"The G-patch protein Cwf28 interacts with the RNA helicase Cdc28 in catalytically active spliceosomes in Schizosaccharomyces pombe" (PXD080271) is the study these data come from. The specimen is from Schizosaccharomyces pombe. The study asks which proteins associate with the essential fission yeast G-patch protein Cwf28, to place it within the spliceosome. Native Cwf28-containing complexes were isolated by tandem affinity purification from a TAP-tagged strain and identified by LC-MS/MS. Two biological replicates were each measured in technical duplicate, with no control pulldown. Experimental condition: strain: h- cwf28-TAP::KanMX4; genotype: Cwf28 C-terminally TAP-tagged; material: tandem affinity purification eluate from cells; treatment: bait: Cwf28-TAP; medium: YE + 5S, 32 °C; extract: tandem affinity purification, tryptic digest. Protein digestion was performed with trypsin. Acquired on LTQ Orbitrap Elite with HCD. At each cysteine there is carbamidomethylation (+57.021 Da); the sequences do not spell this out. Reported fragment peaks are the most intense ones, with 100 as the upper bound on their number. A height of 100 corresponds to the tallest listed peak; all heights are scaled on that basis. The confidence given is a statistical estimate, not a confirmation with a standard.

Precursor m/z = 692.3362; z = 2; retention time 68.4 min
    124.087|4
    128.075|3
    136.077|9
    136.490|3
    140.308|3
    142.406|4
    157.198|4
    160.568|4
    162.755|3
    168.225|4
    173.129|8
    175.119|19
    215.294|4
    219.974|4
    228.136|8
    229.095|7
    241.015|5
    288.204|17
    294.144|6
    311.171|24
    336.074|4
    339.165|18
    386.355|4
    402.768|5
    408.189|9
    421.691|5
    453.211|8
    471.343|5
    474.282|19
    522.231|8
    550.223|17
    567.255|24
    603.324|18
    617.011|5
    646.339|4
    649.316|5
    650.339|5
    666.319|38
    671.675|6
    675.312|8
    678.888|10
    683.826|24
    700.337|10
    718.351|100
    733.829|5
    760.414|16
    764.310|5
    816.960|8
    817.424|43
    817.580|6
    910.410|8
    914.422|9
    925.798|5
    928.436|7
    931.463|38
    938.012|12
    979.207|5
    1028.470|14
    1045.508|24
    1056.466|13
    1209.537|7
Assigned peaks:
718.351: y5
817.424: y6
931.463: y7
666.319: b6
1045.508: y8
311.171: a3
567.255: b5
683.826: prec-NH3^2
175.119: y1
474.282: y3
339.165: b3
603.324: y4
288.204: y2
550.223: b5-NH3
1028.470: y8-NH3
700.337: y5-H2O
453.211: b4
228.136: internal-NI
1209.537: b10
229.095: internal-NN
764.310: b7-NH3
Candidate: (pyro)-QNINNVDEWLR, probability 99%
Molecular formula: C60H90N18O20 | Calculated monoisotopic mass: 1382.6579 Da | Precursor mass error: -0.0 ppm | Bonds covered: 8 of 10 | Observed mass: 1382.658 Da | Stretches of unproven order: Q1-I3